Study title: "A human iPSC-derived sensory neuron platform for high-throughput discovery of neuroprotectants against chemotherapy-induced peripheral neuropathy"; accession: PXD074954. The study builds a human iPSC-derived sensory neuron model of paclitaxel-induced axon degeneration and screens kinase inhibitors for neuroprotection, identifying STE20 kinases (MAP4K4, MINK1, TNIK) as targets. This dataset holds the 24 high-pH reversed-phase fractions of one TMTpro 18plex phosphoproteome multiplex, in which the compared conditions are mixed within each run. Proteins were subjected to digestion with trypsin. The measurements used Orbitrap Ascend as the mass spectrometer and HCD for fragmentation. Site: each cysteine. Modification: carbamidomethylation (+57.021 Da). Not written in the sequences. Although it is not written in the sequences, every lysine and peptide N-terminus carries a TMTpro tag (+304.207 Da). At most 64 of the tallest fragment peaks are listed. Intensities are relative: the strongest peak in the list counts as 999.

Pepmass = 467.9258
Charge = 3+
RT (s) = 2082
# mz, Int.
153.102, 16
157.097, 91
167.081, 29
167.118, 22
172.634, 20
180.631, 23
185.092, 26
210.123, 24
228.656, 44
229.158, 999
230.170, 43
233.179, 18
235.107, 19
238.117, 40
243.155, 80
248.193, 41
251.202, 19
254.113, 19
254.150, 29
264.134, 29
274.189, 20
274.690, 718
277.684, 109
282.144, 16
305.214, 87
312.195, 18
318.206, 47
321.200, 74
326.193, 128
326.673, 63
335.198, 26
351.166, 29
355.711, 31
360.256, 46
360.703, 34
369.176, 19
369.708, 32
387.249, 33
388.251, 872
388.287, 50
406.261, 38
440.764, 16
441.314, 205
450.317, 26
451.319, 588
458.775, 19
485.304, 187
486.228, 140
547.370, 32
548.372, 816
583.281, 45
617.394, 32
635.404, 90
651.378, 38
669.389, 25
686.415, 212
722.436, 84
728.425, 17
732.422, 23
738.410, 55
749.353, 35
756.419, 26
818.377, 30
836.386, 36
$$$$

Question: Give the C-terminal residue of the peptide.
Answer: It is lysine (K).

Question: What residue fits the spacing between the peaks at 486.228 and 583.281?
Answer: The match is proline (P): gap 97.053, residue mass 97.053.

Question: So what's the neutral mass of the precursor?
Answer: With 1.00728 as the proton mass, (m/z − 1.00728) × 3 = 1400.756 Da.

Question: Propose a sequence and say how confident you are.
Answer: T[Phospho]PPSSPK
Match confidence: confident, 99%

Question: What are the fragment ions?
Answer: {"y2": 548.372, "y2++": 274.690, "y1": 451.319, "b2-H3PO4": 485.304, "b1": 486.228, "internal-PS-CO": 157.097, "y3": 635.404, "whole tag": 305.214, "y4": 722.436, "y3++": 318.206, "b2": 583.281, "b5-H2O": 836.386, "b4-H2O": 749.353, "y3-H2O": 617.394, "internal-PS-H2O": 167.081, "internal-PPS-H2O": 264.134, "b5-H3PO4": 756.419, "internal-PS": 185.092, "b4-H3PO4": 669.389, "y6++": 458.775, "internal-PPSS": 369.176, "internal-PPS": 282.144}

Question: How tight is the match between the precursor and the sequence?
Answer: theoretical_mz=467.9260; error=-0.4 ppm.